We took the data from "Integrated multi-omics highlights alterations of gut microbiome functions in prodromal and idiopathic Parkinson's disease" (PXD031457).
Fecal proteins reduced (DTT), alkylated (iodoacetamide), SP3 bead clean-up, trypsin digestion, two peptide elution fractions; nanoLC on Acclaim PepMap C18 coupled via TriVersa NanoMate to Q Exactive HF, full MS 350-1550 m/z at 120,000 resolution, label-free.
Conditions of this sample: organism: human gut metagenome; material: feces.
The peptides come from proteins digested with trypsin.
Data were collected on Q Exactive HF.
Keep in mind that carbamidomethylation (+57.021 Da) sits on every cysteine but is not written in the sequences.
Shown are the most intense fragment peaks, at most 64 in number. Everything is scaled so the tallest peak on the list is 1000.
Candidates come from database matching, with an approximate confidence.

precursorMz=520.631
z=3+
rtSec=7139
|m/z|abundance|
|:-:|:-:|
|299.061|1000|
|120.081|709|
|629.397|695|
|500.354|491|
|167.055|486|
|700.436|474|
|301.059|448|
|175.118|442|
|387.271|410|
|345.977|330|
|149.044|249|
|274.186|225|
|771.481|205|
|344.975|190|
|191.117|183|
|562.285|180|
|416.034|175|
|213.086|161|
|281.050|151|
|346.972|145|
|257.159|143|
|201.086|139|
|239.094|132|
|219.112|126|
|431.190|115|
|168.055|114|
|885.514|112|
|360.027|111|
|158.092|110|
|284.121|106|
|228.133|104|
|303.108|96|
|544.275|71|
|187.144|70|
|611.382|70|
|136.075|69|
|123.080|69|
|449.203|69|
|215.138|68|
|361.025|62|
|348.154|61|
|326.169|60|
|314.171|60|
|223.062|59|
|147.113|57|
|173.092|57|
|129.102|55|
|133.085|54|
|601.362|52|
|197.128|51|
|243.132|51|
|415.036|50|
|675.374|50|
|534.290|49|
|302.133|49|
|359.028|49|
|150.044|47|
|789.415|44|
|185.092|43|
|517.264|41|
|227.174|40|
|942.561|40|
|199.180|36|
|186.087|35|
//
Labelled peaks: 175.118 [y1] | 274.186 [y2] | 387.271 [y3] | 500.354 [y4] | 629.397 [y5] | 700.436 [y6] | 771.481 [y7] | 885.514 [y8] | 219.112 [b2] | 348.154 [b3] | 449.203 [b4] | 562.285 [b5] | 675.374 [b6] | 789.415 [b7] | 158.092 [y1-NH3] | 257.159 [y2-NH3] | 611.382 [y5-H2O] | 431.190 [b4-H2O] | 544.275 [b5-H2O] | 191.117 [a2] | 534.290 [a5] | 173.092 [AE-CO internal] | 186.087 [NA internal] | 187.144 [TL-CO internal] | 197.128 [TL-H2O internal] | 199.180 [LL-CO internal] | 201.086 [AE internal] | 215.138 [TL internal] | 227.174 [LL internal] | 228.133 [LN internal] | 243.132 [EL internal] | 284.121 [AET-H2O internal] | 302.133 [AET internal] | 314.171 [AEL internal] | 120.081 [imm. F]
Peptide candidates:
1) FAETLLNAAELIVR - 99%
Chemical formula: C71H118N18O21
Monoisotopic mass: 1558.8719 Da
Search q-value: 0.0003
Observed mass: 1558.871 Da
Order not shown by the fragments: F1-A2